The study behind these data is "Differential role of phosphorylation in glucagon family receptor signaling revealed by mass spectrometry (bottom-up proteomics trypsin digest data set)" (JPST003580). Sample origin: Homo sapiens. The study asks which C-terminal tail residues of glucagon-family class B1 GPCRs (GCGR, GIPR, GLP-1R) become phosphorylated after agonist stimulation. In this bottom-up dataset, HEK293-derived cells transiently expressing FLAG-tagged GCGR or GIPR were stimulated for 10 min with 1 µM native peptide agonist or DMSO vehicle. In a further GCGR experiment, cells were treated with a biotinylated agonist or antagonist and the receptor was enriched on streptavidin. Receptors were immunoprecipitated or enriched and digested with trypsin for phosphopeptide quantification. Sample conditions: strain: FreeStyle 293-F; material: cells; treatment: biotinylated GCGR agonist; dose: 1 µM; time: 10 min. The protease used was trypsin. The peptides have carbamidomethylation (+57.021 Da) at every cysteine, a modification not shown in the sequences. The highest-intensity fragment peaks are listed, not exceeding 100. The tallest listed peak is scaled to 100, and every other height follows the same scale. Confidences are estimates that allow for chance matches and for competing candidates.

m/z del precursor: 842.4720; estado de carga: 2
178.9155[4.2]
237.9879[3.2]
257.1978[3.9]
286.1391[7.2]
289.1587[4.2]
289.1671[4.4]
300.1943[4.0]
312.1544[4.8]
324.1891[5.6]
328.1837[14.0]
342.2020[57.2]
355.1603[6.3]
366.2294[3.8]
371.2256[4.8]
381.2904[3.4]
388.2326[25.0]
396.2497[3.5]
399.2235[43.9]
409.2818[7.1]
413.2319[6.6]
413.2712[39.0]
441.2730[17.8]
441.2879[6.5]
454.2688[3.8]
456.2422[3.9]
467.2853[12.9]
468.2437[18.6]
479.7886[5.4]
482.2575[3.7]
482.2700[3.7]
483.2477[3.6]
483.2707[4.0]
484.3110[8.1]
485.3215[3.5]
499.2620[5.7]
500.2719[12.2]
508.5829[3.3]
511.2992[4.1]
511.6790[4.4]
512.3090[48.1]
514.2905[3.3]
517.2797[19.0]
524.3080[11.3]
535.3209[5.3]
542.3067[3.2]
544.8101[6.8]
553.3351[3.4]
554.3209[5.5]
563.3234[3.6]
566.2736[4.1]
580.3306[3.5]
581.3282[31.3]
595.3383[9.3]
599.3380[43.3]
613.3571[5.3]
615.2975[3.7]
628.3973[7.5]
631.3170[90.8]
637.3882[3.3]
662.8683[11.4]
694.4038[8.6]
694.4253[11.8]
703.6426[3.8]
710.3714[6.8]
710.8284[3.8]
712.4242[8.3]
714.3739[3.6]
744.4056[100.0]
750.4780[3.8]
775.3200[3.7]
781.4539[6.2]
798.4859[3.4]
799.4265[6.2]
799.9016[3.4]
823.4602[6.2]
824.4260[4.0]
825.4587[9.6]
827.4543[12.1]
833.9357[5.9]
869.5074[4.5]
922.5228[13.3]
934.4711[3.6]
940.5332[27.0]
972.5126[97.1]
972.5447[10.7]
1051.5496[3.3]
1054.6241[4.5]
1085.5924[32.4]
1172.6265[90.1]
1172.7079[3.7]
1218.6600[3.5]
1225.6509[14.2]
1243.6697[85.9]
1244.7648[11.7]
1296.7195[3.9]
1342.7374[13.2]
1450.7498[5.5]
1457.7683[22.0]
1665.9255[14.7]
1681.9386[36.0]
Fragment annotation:
289.1587 y2 +NR
388.2326 y3 +V
517.2797 y4 +E
631.3170 y5 +N
744.4056 y6 +L
972.5126 y8 +EV
1085.5924 y9 +L
1172.6265 y10 +S
1243.6697 y11 +A
1342.7374 y12 +V
1457.7683 y13 +D
342.2020 b3 +ILD
441.2730 b4 +V
512.3090 b5 +A
599.3380 b6 +S
712.4242 b7 +L
940.5332 b9 +EV
1296.7195 b12 +LNE
499.2620 y4-H2O
825.4587 y7-H2O
413.2319 y7-H2O++
1225.6509 y11-H2O
662.8683 y12-H2O++
324.1891 b3-H2O
581.3282 b6-H2O
694.4038 b7-H2O
823.4602 b8-H2O
922.5228 b9-H2O
484.3110 a5
286.1391 int. DVA
399.2235 int. LDVA
Peptide call: ILDVASLEVLNEVNR [99%]
Modified residues: none
Elemental formula: C73H126N20O25
Monoisotopic mass: 1682.9203 Da
Mass error: +5.4 ppm
Share of listed intensity explained: 68%
Bond coverage: 11 of 14
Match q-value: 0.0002
Protein: Stalled ribosome sensor GCN1 (GCN1, Q92616)
Location: 2635-2649
Order not fixed by the main ion series: E8-V9, N14-R15